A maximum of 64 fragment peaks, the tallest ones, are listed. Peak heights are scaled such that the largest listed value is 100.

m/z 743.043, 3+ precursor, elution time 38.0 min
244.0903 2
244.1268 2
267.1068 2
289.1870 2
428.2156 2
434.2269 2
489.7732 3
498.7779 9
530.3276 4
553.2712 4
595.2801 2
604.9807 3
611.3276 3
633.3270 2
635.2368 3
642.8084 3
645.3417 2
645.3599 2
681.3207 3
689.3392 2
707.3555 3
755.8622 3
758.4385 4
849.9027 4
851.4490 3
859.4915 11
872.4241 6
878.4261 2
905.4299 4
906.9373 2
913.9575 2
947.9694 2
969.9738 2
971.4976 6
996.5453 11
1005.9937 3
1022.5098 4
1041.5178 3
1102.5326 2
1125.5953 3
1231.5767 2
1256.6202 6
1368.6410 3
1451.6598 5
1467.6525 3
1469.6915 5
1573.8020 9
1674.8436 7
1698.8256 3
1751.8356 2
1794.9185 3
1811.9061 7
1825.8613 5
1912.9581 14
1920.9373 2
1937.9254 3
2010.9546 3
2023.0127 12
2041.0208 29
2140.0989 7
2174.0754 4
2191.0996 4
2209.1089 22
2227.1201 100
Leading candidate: SVGATHTAFVMEHTIDQLAAK (very high, 99%)
Modified residues: none | Theoretical neutral mass: 2226.1103 Da | From protein: Aerobic-type carbon monoxide dehydrogenase, large subunit CoxL (CCNA_00021, A0A0H3C4A2) | Location: 529-549 | Taxon: Caulobacter vibrioides | Stretches of unproven order: A8-F9, A19-K21
Ions assigned: 244.0903: int. DQ; 244.1268: b3+; 267.1068: int. EH; 289.1870: y3+; 428.2156: int. DQLA; 489.7732: y9-H2O++; 498.7779: y9++; 530.3276: y5+; 553.2712: b6+; 645.3599: y6+; 707.3555: b8-H2O+; 758.4385: y7+; 859.4915: y8+; 872.4241: b9+; 947.9694: y17-H2O++; 969.9738: b18++; 971.4976: b10+; 996.5453: y9+; 1102.5326: b11+; 1125.5953: y10+; 1231.5767: b12+; 1256.6202: y11+; 1368.6410: b13+; 1451.6598: b14-H2O+; 1469.6915: b14+; 1573.8020: y14+; 1674.8436: y15+; 1811.9061: y16+; 1825.8613: b17+; 1912.9581: y17+; 1920.9373: b18-H2O+; 2023.0127: y19-H2O+; 2041.0208: y19+; 2140.0989: y20+; 2227.1201: precursor+

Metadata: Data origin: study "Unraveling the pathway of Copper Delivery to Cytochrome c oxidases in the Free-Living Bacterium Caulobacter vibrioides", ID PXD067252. The biological material was derived from Caulobacter vibrioides NA1000. Recorded for this sample: strain: NA1000; material: whole cells. Digested with trypsin. What were the spectra measured on? timsTOF Pro.